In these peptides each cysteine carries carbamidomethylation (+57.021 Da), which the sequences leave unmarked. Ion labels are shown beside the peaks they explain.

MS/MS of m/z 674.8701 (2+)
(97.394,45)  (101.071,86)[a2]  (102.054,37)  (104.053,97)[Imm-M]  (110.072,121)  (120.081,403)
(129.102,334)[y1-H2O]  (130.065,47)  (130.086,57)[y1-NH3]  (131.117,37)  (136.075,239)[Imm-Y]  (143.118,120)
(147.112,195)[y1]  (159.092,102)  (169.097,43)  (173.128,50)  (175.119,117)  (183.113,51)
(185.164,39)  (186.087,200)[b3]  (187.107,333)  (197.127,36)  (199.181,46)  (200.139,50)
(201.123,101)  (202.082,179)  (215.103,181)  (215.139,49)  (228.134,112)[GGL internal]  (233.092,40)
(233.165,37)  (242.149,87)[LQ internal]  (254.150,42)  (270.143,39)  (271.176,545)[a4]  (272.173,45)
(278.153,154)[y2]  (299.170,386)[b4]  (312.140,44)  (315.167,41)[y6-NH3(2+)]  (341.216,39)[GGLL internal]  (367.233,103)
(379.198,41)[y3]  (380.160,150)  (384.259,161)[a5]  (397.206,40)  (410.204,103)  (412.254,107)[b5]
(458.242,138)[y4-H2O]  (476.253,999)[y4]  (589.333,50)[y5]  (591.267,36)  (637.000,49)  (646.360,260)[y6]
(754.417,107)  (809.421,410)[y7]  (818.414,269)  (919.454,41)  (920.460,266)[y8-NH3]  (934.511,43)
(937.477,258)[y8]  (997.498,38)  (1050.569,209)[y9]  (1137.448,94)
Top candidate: AGGLLQYGIPTMK
Probability: 99%
Molecular formula: C61H101N15O17S
Monoisotopic mass: 1347.7221 Da
Error: +2.7 ppm
Share of listed intensity explained: 61%
Bond coverage: 10 of 12
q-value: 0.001
Neutral mass: 1347.726 Da

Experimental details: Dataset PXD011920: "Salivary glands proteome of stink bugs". Digestion of the proteins employed trypsin. Analysis was carried out on Q Exactive Plus.